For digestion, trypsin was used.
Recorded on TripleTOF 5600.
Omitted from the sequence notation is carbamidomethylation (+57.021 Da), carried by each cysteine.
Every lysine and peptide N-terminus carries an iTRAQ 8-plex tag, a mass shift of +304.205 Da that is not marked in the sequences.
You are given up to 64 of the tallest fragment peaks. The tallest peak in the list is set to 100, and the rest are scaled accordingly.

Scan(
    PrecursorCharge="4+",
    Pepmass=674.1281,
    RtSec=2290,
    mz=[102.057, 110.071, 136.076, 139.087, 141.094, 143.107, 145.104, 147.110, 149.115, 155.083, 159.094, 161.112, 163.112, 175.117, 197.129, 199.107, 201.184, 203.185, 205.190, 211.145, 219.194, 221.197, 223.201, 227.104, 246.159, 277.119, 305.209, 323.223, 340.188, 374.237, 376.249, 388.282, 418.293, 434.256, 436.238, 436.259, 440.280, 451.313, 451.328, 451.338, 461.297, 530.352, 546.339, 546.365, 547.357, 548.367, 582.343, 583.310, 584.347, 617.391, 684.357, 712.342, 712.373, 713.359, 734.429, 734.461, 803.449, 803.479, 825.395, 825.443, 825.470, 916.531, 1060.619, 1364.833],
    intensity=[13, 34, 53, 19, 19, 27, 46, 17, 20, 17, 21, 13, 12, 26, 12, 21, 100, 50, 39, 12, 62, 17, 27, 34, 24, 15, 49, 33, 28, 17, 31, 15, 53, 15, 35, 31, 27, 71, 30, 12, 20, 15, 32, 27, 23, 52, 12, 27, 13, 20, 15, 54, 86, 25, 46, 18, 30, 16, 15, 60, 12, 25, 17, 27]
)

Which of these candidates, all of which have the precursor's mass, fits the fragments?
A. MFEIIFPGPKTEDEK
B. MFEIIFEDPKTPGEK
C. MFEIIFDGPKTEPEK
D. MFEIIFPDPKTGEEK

The answer is B, MFEIIFEDPKTPGEK. Tally of matched b and y ions: 5 for A, 7 for B, 5 for C and 5 for D.

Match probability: 0.99
Identified fragments: y(1) at 451.31, y(4) at 734.43, y(7) at 1364.83, b(1) at 436.26, b(2) at 583.31, b(3) at 712.37, b(4) at 825.44, a(3) at 684.36, cleaved tag at 305.21